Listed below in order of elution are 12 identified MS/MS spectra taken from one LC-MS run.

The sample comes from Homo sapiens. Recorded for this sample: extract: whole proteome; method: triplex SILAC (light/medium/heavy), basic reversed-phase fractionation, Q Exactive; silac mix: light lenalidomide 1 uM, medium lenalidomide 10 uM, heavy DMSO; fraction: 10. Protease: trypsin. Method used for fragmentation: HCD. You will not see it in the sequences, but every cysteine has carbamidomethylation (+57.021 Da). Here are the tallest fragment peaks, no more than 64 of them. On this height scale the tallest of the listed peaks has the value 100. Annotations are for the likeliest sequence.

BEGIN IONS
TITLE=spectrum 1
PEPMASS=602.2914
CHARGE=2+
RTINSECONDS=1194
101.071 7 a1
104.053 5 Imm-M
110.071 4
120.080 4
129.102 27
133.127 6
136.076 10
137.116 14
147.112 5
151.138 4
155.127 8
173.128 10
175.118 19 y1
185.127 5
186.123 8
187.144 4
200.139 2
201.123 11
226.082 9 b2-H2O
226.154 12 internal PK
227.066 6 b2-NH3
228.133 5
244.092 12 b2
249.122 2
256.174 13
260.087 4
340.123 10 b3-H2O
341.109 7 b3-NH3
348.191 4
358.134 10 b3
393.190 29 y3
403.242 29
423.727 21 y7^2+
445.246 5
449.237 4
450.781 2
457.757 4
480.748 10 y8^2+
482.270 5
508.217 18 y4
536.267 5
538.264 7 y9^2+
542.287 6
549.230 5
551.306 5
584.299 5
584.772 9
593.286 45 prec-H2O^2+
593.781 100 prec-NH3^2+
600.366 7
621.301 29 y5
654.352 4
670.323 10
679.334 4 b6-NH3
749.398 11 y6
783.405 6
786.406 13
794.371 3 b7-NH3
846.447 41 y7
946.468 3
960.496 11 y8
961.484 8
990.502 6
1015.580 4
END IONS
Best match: QDNPKLDSMR
Assignment confidence: very high, 99%
Not ruled out: n/a
Modifications: none; Formula: C48H82N16O18S

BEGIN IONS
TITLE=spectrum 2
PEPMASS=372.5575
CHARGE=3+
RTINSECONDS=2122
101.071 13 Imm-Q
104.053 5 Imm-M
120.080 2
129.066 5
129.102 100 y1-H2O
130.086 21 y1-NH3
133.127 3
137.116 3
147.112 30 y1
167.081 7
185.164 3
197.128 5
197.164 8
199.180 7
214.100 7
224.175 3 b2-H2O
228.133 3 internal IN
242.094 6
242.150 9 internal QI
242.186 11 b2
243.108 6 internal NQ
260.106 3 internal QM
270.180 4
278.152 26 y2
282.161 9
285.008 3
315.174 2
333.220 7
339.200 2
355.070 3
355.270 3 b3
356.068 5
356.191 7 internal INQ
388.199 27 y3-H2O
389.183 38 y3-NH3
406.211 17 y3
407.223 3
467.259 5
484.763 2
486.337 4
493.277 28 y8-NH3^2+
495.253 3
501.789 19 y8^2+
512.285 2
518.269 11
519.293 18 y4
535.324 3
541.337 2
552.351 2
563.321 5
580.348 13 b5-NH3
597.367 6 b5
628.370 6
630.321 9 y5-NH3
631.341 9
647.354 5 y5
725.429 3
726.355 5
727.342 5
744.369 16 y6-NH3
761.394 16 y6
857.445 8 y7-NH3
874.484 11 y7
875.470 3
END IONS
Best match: IKINQIQMK
Assignment confidence: very high, 99%
Not ruled out: n/a
Modifications: none; Formula: C49H90N14O13S

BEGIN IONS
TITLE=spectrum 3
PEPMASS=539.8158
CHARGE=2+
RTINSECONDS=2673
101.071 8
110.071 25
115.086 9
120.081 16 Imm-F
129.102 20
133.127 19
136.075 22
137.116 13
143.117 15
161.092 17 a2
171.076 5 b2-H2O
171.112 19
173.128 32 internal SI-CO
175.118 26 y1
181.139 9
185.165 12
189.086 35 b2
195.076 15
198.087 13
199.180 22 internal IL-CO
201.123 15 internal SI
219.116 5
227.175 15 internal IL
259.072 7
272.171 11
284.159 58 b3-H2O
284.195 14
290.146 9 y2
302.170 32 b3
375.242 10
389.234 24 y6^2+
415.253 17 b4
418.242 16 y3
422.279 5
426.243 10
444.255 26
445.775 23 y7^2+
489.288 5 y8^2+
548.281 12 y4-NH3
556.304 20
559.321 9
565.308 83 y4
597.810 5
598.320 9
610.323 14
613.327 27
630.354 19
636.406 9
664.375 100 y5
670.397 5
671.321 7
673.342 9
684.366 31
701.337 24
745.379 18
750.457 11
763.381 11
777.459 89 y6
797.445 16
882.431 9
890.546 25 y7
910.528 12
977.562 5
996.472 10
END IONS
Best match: TSILVFKDR
Assignment confidence: very high, 99%
Not ruled out: n/a
Modifications: none; Formula: C49H83N13O14

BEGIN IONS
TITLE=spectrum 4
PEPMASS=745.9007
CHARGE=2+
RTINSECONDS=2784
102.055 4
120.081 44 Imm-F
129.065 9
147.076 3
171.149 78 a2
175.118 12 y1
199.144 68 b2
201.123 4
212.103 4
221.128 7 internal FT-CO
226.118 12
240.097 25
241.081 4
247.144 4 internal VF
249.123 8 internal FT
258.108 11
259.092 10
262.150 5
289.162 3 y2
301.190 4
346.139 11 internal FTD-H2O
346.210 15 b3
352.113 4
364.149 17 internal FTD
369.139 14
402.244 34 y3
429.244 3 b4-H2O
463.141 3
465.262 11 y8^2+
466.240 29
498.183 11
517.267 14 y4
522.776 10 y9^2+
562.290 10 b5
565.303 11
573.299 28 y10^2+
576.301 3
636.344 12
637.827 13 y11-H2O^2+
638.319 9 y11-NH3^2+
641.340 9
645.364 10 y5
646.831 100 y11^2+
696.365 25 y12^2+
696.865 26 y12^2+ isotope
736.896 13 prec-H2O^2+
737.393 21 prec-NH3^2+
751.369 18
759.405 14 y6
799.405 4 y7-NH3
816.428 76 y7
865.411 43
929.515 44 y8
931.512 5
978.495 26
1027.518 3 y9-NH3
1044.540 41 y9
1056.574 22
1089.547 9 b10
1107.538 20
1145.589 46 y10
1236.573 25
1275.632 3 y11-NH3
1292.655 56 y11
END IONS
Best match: VVFTDLGNKDLNR
Assignment confidence: very high, 99%
Not ruled out: n/a
Modifications: none; Formula: C65H107N19O21

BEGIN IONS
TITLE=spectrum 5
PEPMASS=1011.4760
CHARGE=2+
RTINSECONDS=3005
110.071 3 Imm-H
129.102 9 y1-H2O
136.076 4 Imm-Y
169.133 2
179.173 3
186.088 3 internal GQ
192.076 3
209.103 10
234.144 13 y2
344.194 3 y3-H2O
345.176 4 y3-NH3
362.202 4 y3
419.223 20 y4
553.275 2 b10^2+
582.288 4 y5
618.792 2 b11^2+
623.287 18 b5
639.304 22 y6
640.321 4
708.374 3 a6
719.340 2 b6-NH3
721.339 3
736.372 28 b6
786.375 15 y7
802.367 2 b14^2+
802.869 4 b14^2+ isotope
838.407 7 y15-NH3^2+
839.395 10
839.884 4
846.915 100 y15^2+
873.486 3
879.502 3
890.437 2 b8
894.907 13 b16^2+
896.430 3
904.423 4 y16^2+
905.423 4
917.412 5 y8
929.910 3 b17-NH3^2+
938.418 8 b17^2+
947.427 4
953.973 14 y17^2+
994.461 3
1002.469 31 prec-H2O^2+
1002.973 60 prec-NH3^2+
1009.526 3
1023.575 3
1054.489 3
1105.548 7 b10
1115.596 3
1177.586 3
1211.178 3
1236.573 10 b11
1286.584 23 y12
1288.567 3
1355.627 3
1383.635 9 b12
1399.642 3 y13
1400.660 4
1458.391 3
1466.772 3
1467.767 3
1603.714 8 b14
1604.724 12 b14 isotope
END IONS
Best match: DVDHRLPGSQMFGYGQSK
Assignment confidence: very high, 99%
Not ruled out: n/a
Modifications: none; Formula: C87H132N26O28S

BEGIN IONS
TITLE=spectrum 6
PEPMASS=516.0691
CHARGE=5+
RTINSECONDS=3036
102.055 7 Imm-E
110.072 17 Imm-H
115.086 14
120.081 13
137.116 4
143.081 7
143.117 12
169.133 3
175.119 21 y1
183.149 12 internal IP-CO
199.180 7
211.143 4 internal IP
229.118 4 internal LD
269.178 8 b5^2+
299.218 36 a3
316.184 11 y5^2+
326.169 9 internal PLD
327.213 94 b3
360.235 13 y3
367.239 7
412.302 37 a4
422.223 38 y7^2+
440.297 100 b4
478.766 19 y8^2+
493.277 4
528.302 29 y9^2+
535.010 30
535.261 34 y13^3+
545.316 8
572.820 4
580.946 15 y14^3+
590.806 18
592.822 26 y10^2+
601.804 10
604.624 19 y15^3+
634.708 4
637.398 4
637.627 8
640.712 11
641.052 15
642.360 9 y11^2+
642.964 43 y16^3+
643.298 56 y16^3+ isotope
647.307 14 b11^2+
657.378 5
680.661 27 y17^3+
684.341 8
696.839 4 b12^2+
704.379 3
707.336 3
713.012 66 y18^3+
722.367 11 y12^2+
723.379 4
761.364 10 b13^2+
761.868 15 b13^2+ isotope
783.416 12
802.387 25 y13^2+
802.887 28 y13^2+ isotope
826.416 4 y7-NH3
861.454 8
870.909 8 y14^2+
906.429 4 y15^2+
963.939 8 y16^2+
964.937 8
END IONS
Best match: RGIIPLDAHCCVEVLPDRDGKR
Assignment confidence: very high, 99%
Not ruled out: n/a
Modifications: only the fixed ones; Formula: C108H182N36O33S2

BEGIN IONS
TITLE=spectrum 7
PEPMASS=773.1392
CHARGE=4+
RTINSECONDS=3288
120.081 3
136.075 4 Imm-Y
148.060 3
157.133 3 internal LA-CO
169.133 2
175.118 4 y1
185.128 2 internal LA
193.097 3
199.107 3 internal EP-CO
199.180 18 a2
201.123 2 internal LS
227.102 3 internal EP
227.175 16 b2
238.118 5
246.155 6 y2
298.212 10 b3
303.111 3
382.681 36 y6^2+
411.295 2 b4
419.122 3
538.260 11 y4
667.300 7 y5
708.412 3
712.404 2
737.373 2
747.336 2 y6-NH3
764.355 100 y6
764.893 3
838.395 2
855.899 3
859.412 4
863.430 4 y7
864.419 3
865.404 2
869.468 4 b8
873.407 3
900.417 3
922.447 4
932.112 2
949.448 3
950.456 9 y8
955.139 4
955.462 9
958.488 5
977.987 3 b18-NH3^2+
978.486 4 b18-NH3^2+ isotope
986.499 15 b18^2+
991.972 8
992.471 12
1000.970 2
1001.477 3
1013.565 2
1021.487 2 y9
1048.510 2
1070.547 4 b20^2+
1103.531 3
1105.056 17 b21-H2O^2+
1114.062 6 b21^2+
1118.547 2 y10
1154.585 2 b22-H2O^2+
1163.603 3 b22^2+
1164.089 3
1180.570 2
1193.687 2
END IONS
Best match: ILALSQNEPKRPMSGEYGPASVPEYEAR
Assignment confidence: high, 90%
Not ruled out: n/a
Modifications: none; Formula: C135H213N37O44S

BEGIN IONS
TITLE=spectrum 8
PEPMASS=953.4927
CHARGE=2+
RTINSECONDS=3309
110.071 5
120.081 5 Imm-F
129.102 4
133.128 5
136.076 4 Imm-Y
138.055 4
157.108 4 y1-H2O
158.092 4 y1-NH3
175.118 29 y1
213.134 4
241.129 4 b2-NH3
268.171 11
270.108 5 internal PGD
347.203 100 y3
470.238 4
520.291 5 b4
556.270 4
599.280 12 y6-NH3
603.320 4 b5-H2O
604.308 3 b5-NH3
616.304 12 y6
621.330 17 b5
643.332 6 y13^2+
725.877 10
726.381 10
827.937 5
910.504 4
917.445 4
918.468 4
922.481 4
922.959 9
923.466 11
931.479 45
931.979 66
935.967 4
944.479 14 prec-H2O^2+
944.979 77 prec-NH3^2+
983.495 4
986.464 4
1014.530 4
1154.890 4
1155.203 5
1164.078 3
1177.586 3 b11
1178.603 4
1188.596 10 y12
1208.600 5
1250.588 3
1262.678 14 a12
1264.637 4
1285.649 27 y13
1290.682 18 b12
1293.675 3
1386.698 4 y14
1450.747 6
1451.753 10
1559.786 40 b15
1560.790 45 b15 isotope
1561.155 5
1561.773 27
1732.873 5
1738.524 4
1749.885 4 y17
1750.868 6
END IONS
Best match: RTYVTPPGTGFLPGDTAR
Assignment confidence: high, 90%
Not ruled out: n/a
Modifications: none; Formula: C85H132N24O26

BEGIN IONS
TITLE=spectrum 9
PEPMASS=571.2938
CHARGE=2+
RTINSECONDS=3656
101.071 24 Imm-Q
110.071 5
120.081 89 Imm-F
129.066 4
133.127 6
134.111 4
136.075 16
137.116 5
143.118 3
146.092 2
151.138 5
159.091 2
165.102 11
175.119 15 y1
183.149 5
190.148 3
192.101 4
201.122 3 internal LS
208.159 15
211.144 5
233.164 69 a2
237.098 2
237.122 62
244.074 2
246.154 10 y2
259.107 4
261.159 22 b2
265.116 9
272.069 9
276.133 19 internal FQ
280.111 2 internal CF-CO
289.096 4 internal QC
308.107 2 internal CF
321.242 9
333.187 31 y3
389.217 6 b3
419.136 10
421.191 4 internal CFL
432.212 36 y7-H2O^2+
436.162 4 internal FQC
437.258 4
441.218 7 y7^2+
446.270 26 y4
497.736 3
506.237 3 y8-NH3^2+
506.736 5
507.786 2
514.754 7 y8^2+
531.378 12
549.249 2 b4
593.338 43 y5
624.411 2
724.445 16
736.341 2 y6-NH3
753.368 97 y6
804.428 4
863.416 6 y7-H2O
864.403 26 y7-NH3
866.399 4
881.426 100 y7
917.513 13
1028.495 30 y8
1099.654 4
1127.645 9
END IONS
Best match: IFQCFLSAR
Assignment confidence: very high, 99%
Not ruled out: n/a
Modifications: only the fixed ones; Formula: C52H80N14O13S

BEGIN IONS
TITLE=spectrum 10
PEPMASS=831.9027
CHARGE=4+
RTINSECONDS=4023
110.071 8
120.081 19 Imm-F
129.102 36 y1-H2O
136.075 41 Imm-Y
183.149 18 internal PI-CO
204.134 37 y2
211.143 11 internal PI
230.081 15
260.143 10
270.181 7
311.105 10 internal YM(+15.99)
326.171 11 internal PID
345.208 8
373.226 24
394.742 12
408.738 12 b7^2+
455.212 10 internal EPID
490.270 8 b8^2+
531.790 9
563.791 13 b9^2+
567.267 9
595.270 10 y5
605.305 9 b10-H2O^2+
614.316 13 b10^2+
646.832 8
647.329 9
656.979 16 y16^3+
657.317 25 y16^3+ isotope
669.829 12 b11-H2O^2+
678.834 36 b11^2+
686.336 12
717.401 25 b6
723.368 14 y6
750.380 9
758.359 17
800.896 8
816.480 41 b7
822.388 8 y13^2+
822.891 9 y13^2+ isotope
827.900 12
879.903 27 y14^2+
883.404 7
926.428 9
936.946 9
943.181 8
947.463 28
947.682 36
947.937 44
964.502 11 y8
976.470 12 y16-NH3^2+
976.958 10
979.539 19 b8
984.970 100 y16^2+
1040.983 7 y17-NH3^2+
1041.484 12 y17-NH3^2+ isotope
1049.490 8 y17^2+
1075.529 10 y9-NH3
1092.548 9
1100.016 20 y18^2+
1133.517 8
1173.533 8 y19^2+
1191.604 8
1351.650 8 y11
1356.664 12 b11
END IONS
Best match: KRGFEVVYM(+15.99)TEPIDEYCVQQLKEFDGK
Assignment confidence: very high, 99%
Not ruled out: n/a
Modifications: oxidation on M9; Formula: C148H226N36O47S2

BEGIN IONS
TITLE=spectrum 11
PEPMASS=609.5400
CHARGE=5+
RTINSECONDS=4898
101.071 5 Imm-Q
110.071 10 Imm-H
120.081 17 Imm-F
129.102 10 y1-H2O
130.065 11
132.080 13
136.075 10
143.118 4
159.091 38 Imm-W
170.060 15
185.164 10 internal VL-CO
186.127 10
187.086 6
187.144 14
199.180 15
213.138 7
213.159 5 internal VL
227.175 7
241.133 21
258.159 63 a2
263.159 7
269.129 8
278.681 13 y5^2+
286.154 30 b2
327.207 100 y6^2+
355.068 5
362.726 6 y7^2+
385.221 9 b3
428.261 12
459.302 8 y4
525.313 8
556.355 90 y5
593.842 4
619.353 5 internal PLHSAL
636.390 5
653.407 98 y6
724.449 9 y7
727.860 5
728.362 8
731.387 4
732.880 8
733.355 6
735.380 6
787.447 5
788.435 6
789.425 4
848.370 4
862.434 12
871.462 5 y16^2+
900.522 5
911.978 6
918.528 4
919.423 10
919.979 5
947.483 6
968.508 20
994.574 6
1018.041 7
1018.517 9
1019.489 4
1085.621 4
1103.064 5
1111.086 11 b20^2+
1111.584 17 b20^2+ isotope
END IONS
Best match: WVVLPLHSALSVADQDKVFDVAPPGVRK
Assignment confidence: high, 90%
Not ruled out: n/a
Modifications: none; Formula: C141H223N37O38

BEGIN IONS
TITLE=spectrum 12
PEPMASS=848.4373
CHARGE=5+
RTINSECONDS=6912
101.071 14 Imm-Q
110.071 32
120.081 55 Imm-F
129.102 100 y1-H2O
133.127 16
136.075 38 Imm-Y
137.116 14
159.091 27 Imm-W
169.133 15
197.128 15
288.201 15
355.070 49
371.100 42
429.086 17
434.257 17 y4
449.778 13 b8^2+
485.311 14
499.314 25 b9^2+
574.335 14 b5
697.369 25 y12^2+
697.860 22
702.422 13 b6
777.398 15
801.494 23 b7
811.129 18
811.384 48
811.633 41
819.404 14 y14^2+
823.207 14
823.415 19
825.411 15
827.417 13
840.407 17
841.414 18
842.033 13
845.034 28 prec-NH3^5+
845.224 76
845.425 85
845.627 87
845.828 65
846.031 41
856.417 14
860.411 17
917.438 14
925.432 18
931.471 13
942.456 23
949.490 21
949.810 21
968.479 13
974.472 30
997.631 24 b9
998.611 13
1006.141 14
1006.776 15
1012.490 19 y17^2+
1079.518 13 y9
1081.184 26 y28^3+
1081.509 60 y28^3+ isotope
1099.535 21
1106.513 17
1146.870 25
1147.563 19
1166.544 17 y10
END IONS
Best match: KFNALKVPVPEDKYTAQVDAEEKEDVKSCAEWVSLSK
Assignment confidence: high, 90%
Not ruled out: n/a
Modifications: only the fixed ones; Formula: C188H297N47O62S